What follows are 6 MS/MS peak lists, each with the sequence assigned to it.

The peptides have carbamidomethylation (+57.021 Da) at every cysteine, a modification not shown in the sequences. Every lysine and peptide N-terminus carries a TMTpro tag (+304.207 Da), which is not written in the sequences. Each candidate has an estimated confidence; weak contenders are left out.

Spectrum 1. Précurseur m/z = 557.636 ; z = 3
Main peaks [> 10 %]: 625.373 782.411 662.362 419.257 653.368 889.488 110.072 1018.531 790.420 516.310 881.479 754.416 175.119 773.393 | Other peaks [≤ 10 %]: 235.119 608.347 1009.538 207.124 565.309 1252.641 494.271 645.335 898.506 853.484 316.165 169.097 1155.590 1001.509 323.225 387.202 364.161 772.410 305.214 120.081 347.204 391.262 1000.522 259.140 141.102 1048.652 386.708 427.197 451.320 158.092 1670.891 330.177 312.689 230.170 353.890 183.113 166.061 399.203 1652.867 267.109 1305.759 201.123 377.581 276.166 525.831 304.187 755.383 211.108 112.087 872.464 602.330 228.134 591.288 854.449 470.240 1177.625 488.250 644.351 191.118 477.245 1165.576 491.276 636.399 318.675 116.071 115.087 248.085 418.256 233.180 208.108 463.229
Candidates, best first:
  NPHEVQPAFATR, 99%
Matched intensity: 91%
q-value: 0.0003
Taxon: Python bivittatus
Neutral mass: 1669.886 Da
Order not fixed by the main ion series: none
Peak assignments:
- imm. H, 110.072
- imm. R-NH3, 112.087
- imm. F, 120.081
- int(PA-CO), 141.102
- y1-NH3+, 158.092
- int(PA), 169.097
- y1+, 175.119
- int(PH-CO), 207.124
- int(VQ), 228.134
- int(PH), 235.119
- y2-NH3+, 259.140
- int(HE), 267.109
- y2+, 276.166
- cleaved tag, 305.214
- int(PAF), 316.165
- b3-NH3++, 318.675
- y3-NH3+, 330.177
- y3+, 347.204
- int(PHE), 364.161
- y7-H2O++, 386.708
- y7-NH3++, 387.202
- a1+, 391.262
- b1+, 419.257
- int(PHEV), 463.229
- y4-NH3+, 477.245
- int(PAFAT), 488.250
- y4+, 494.271
- b2+, 516.310
- y5+, 565.309
- int(PHEVQ), 591.288
- a3+, 625.373
- y6-H2O+, 644.351
- y6-NH3+, 645.335
- b3+, 653.368
- y6+, 662.362
- a4+, 754.416
- y7-H2O+, 772.410
- y7-NH3+, 773.393
- b4+, 782.411
- y7+, 790.420
- a5+, 853.484
- y8-NH3+, 872.464
- b5+, 881.479
- y8+, 889.488
- y9-H2O+, 1000.522
- y9-NH3+, 1001.509
- b6+, 1009.538
- y9+, 1018.531
- y10+, 1155.590
- b8+, 1177.625
- y11+, 1252.641
- parent+, 1670.891

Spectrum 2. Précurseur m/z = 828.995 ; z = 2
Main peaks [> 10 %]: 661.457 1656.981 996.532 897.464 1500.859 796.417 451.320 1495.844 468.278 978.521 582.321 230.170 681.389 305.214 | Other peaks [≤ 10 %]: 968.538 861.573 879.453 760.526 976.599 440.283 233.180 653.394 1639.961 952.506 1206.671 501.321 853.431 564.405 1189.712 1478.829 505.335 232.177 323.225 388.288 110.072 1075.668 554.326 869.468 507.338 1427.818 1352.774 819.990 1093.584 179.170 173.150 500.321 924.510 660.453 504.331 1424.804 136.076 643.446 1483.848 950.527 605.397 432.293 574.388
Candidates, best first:
  YNVDTVPLK, 99%
Matched intensity: 78%
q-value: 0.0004
Taxon: Python bivittatus
Neutral mass: 1655.975 Da
Order not fixed by the main ion series: none
Peak assignments:
- imm. Y, 136.076
- cleaved tag, 305.214
- a1+, 440.283
- y1+, 451.320
- b1+, 468.278
- a2+, 554.326
- y2+, 564.405
- b2+, 582.321
- y3-H2O+, 643.446
- a3+, 653.394
- y3+, 661.457
- b3+, 681.389
- y4+, 760.526
- b4+, 796.417
- parent-H2O++, 819.990
- y5+, 861.573
- a5+, 869.468
- b5-H2O+, 879.453
- b5+, 897.464
- a6+, 968.538
- y6+, 976.599
- b6-H2O+, 978.521
- b6+, 996.532
- y7+, 1075.668
- b7+, 1093.584
- y8+, 1189.712
- b8+, 1206.671
- parent+, 1656.981

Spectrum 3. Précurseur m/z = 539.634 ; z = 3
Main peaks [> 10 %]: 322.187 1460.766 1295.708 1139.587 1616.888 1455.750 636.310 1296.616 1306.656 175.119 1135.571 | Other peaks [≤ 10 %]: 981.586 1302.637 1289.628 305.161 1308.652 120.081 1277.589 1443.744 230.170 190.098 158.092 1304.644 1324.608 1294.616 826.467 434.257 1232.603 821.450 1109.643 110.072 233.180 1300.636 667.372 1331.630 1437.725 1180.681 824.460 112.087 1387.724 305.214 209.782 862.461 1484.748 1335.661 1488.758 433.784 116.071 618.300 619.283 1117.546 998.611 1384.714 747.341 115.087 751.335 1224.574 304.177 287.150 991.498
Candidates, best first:
  EKDQADFR, 99%
Matched intensity: 50%
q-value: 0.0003
Taxon: Python bivittatus
Neutral mass: 1615.880 Da
Order not fixed by the main ion series: none
Peak assignments:
- imm. R-NH3, 112.087
- imm. F, 120.081
- y1-NH3+, 158.092
- y1+, 175.119
- y2-H2O+, 304.177
- y2-NH3+, 305.161
- cleaved tag, 305.214
- y2+, 322.187
- b2++, 433.784
- b1+, 434.257
- y5-H2O+, 618.300
- y5-NH3+, 619.283
- y5+, 636.310
- y6+, 751.335
- b3+, 981.586
- b4+, 1109.643
- b5+, 1180.681
- b6+, 1295.708
- parent+, 1616.888

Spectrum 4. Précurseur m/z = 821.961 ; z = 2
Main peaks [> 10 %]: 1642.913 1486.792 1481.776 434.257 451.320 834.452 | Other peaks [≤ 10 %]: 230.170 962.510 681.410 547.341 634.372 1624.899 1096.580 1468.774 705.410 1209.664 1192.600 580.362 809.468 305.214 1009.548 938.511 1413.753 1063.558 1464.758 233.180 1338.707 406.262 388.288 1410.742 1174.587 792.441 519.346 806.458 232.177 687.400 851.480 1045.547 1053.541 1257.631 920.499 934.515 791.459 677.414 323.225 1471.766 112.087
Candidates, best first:
  ELSAEQTEK, 99%
Matched intensity: 64%
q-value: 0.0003
Taxon: Python bivittatus
Neutral mass: 1641.907 Da
Order not fixed by the main ion series: none
Peak assignments:
- cleaved tag, 305.214
- a1+, 406.262
- b1+, 434.257
- y1+, 451.320
- a2+, 519.346
- b2+, 547.341
- y2+, 580.362
- b3+, 634.372
- a4+, 677.414
- y3+, 681.410
- b4-H2O+, 687.400
- b4+, 705.410
- y4-H2O+, 791.459
- y4-NH3+, 792.441
- a5+, 806.458
- y4+, 809.468
- b5+, 834.452
- y5-H2O+, 920.499
- a6+, 934.515
- y5+, 938.511
- b6+, 962.510
- y6+, 1009.548
- b7-H2O+, 1045.547
- b7+, 1063.558
- y7+, 1096.580
- b8-H2O+, 1174.587
- b8+, 1192.600
- y8+, 1209.664
- parent+, 1642.913

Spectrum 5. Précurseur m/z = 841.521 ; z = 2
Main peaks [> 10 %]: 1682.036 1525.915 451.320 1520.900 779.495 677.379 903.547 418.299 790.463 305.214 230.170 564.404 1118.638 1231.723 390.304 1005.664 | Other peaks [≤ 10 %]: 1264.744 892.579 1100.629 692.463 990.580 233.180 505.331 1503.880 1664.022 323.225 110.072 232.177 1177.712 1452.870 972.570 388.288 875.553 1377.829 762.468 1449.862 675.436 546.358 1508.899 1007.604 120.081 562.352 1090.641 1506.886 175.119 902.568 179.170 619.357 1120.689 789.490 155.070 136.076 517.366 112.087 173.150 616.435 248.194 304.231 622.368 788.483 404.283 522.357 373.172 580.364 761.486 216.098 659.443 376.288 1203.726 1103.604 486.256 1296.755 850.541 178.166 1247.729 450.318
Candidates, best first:
  LSGDLISQIK, 99%
Matched intensity: 67%
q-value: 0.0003
Taxon: Python bivittatus
Neutral mass: 1681.027 Da
Order not fixed by the main ion series: none
Peak assignments:
- int(SQ), 216.098
- cleaved tag, 305.214
- int(SGDL), 373.172
- a1+, 390.304
- b1+, 418.299
- y1+, 451.320
- b2+, 505.331
- b3+, 562.352
- y2+, 564.404
- y3-NH3+, 675.436
- b4+, 677.379
- y3+, 692.463
- y4-H2O+, 761.486
- y4-NH3+, 762.468
- y4+, 779.495
- b5+, 790.463
- y5-NH3+, 875.553
- y5+, 892.579
- b6+, 903.547
- b7-H2O+, 972.570
- b7+, 990.580
- y6+, 1005.664
- a8+, 1090.641
- b8-H2O+, 1100.629
- b8+, 1118.638
- y7+, 1120.689
- y8+, 1177.712
- a9+, 1203.726
- b9+, 1231.723
- y9+, 1264.744
- parent+, 1682.036

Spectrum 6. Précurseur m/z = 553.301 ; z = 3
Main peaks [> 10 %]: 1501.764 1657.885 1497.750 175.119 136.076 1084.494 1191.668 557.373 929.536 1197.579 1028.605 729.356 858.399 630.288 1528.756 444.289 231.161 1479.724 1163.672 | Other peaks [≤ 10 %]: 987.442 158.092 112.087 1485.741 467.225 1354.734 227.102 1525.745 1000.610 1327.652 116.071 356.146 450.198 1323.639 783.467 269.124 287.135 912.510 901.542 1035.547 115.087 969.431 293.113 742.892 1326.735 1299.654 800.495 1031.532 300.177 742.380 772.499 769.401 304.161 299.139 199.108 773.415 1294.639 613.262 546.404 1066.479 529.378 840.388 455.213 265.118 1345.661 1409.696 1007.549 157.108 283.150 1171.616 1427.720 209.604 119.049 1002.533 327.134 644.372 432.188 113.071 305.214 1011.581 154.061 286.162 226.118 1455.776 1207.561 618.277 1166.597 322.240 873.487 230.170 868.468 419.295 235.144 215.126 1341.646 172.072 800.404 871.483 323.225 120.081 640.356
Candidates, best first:
  RLPEEVYYER, 99%
Matched intensity: 62%
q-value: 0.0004
Taxon: Python bivittatus
Neutral mass: 1656.881 Da
Order not fixed by the main ion series: none
Peak assignments:
- imm. R-NH3, 112.087
- imm. Y, 136.076
- y1-H2O+, 157.108
- y1-NH3+, 158.092
- y1+, 175.119
- int(PE-CO), 199.108
- int(PE), 227.102
- b1++, 231.161
- int(YE-CO), 265.118
- y2-NH3+, 287.135
- int(YE), 293.113
- int(YY-CO), 299.139
- y2+, 304.161
- cleaved tag, 305.214
- int(YY), 327.134
- int(PEE), 356.146
- y3-NH3+, 450.198
- int(PEEV), 455.213
- y3+, 467.225
- a2+, 546.404
- b2-NH3+, 557.373
- y4-NH3+, 613.262
- int(PEEVY), 618.277
- y4+, 630.288
- y5+, 729.356
- a4+, 772.499
- b4-NH3+, 783.467
- b4+, 800.495
- y6-H2O+, 840.388
- y6+, 858.399
- a5+, 901.542
- b5-NH3+, 912.510
- b5+, 929.536
- y7-H2O+, 969.431
- y7+, 987.442
- a6+, 1000.610
- b6-NH3+, 1011.581
- b6+, 1028.605
- y8-H2O+, 1066.479
- y8+, 1084.494
- a7+, 1163.672
- b7+, 1191.668
- y9+, 1197.579
- a8+, 1326.735
- b8+, 1354.734
- parent+, 1657.885

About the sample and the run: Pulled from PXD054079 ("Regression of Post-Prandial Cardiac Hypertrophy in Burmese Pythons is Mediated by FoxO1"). Material from Python bivittatus was analysed. Peptides were generated by digestion with trypsin. Data acquired on Q Exactive HF-X. Fragments with a clear isotope pattern were recalculated as singly charged ions.